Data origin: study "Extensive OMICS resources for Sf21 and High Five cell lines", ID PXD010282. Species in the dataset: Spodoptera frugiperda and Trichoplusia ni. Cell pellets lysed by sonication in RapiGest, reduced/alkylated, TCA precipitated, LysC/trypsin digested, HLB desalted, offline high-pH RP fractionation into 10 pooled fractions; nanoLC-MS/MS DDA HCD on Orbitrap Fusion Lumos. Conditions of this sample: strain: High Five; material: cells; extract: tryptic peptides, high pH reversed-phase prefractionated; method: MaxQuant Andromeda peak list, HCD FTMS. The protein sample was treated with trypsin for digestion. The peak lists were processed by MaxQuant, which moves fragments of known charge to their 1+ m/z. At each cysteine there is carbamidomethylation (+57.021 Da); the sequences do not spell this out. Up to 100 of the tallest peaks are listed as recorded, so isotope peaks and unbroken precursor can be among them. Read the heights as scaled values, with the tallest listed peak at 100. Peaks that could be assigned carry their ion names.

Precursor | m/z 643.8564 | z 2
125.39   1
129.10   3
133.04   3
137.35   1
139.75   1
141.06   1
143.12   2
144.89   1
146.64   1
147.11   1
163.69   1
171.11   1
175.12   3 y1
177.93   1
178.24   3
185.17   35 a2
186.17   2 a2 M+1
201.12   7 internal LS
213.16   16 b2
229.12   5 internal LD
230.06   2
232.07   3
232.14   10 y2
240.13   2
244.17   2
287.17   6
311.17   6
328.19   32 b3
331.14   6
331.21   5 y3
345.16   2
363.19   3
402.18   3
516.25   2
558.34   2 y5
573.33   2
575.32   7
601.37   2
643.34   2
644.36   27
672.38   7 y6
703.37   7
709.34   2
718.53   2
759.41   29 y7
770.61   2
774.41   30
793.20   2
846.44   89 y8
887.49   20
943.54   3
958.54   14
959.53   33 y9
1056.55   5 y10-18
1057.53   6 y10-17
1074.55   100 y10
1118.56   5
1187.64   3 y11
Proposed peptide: VLDLSSNNLVGR
Confidence: secure, 99%
Formula: C54H95N17O19
Calculated monoisotopic mass: 1285.6990 Da
Precursor mass error: -0.6 ppm
Backbone bonds with an ion: 10 of 11
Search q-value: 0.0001
Order not fixed by the main ion series: N8-L9